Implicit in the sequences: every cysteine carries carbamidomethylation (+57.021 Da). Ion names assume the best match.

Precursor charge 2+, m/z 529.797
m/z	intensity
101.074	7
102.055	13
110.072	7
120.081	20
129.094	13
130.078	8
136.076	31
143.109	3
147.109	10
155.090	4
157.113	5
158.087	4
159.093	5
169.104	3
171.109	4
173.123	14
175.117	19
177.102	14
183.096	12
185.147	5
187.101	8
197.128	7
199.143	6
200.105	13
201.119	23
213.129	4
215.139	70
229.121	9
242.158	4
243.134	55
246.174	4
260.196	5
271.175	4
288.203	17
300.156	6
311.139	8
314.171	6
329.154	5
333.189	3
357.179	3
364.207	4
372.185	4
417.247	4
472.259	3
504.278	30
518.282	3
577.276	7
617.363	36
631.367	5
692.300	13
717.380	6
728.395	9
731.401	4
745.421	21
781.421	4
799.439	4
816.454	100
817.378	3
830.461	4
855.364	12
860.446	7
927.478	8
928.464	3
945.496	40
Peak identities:
- 102.055: E immonium
- 175.117: y1+
- 200.105: AQ internal
- 215.139: a2+
- 243.134: b2+
- 271.175: y2-NH3+
- 288.203: y2+
- 314.171: b3+
- 364.207: y6-H2O++
- 417.247: y3+
- 504.278: y4+
- 617.363: y5+
- 728.395: y6-NH3+
- 745.421: y6+
- 799.439: y7-NH3+
- 816.454: y7+
- 928.464: y8-NH3+
- 945.496: y8+
Ranked matches:
1. LEAQLSELR [weak]
2. IEAQLSELR [weak]
Mass alone cannot separate the I and L versions.
Observed mass: 1057.579 Da

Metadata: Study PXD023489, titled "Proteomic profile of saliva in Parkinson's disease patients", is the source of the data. Sample source (organism): Homo sapiens. Recorded for this sample: material: saliva. Digestion of the proteins employed trypsin. Instrument | Q Exactive.